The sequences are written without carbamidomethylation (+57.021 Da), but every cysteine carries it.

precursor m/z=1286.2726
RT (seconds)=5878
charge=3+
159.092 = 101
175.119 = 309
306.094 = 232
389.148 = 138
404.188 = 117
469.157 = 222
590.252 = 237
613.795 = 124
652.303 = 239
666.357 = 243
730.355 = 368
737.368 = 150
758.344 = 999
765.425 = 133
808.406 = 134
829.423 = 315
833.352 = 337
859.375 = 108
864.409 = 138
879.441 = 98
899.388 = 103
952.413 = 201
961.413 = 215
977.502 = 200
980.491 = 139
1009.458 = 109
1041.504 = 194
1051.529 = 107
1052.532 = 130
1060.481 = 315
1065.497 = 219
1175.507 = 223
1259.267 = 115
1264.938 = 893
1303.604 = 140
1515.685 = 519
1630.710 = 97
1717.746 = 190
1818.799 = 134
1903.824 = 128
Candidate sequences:
#1 IM[Oxidation]RPTDVPDQGLLCDLLWSDPDKDVQGWGENDR, probability 0.99
Modifications: oxidation on M2; Molecular formula: C165H254N46O57S2; Theoretical neutral mass: 3855.7832 Da; Error: +3.3 ppm; Matched intensity: 82%; From protein: Serine/threonine-protein phosphatase PP1-alpha catalytic subunit (PPP1CA, P62136); Residues: 189-221; Organism: Homo sapiens; Residues the ladder does not order: I1-D6, P8-D9, Q10-G11, L12-D15, P21-D22, G27-W28, G29-E30, N31-D32
Peaks accounted for:
175.119,y1
404.188,y3
590.252,y5
833.352,y7
961.413,y8
1060.481,y9
1175.507,y10
1303.604,y11
652.303,y11^2
1515.685,y13
758.344,y13^2
1630.710,y14
1717.746,y15
859.375,y15^2
1903.824,y16
952.413,y16^2
1065.497,y18^2
730.355,b6
829.423,b7
1041.504,b9
613.795,b11^2
864.409,b15^2
666.357,b6-CH4SO
765.425,b7-CH4SO
977.502,b9-CH4SO
1264.938,prec-CH4SO^3
389.148,int(LCD)
159.092,imm W

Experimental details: The biological material was derived from Homo sapiens. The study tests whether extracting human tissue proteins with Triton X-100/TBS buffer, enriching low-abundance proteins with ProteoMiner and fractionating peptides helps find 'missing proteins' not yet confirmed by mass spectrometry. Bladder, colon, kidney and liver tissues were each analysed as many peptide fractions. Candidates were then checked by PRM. The sample: material: bladder tissue; method: LC-MS/MS, Q Exactive HF. The peptides result from digestion with trypsin. How were the ions fragmented? By HCD.